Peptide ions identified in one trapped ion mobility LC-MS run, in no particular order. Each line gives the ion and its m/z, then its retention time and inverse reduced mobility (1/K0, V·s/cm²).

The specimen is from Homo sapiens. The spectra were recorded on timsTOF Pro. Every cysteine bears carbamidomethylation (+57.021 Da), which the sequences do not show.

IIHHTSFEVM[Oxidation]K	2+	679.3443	22.5	0.975
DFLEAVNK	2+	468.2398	47.9	0.797
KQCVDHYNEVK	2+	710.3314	10.3	0.962
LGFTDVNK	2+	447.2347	36.9	0.801
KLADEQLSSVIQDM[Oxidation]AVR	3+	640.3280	55.0	0.880
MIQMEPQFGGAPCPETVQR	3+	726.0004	61.5	0.895
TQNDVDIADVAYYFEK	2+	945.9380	84.6	1.117
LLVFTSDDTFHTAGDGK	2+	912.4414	59.6	1.172
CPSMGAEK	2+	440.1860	10.6	0.765
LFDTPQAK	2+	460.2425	33.0	0.799
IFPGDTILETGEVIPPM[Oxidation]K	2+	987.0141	80.5	1.153
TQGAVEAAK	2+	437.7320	1.1	0.770
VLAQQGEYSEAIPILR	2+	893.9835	69.9	1.074
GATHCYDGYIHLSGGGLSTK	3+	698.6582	45.7	0.935
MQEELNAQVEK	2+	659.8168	32.6	0.968
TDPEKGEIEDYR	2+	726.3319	28.6	0.988
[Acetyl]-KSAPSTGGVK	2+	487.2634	19.7	0.825
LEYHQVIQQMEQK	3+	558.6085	48.2	0.830
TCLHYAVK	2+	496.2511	21.1	0.850
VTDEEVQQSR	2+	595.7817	17.6	0.878